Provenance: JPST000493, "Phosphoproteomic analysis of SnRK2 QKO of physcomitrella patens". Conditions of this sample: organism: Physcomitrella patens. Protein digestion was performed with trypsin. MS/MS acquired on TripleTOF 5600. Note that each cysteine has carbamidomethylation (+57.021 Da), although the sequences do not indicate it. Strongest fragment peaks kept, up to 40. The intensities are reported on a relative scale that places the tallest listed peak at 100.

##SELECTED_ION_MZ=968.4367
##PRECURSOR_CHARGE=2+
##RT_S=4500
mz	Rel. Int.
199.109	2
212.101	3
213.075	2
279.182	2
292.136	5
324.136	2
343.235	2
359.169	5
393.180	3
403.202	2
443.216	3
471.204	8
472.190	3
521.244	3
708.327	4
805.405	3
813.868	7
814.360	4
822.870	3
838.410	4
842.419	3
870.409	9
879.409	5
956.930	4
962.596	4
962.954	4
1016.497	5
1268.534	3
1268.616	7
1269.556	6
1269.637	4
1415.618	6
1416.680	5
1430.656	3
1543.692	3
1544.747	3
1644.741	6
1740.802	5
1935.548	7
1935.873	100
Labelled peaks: 292.136 = y2 | 393.180 = y3 | 521.244 = y4 | 838.410 = y7 | 324.136 = b3 | 471.204 = b4 | 1415.618 = b14 | 708.327 = b14^2 | 1543.692 = b15 | 1644.741 = b16 | 822.870 = b16^2 | 879.409 = b17^2 | 813.868 = b16-H2O^2 | 814.360 = b16-NH3^2 | 1740.802 = b17-NH3 | 870.409 = b17-H2O^2 | 1935.873 = precursor
Top candidate: HADFPGSNNGTGLFQTIC 90%
Modifications: only the fixed ones
Monoisotopic mass: 1934.8581 Da
Bond coverage: 7 of 17
Cleavage: one end was not made by the enzyme